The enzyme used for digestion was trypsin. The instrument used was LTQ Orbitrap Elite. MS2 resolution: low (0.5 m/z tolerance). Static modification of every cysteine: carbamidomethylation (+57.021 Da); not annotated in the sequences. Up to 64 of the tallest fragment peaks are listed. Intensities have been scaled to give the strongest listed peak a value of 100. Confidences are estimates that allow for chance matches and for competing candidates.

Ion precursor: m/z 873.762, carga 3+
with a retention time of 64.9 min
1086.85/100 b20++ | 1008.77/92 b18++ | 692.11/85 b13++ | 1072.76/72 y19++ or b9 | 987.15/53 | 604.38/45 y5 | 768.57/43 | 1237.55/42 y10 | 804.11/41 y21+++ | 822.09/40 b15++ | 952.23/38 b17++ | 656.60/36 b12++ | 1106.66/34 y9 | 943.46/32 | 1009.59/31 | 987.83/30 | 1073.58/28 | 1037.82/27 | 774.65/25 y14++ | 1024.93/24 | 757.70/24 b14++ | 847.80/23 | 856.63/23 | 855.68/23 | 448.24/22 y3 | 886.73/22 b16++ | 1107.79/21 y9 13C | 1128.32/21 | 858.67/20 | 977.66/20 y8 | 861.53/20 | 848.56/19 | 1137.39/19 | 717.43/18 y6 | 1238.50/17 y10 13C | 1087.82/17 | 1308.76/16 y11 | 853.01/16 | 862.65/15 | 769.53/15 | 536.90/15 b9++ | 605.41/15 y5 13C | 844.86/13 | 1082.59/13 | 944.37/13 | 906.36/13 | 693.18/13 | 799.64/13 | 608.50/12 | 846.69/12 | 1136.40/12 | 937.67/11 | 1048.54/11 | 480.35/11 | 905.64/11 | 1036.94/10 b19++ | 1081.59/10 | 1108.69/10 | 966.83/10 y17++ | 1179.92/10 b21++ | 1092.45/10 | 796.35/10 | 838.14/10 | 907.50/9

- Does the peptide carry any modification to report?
  No reportable modification.

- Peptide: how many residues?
  23 residues long.

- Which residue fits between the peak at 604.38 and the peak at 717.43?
  A residue mass of 113.08, that of leucine or isoleucine (L/I), matches the observed gap of 113.05.

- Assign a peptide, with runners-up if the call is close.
  PLHQPDRDIPAAAMEEMLGVWDK, 0.99

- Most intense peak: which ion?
  m/z: 1086.85 | Ion: b20++ | Description: the first 20 residues (PLHQPDRDIPAAAMEEMLGV), charge 2+

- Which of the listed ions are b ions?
  b9, b12, b13, b14, b15, b16, b17, b18, b19, b20 and b21.

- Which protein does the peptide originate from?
  RNA editing complex protein MP63 (Tb10.6k15.2310, Q38AE3), residues 136 to 158.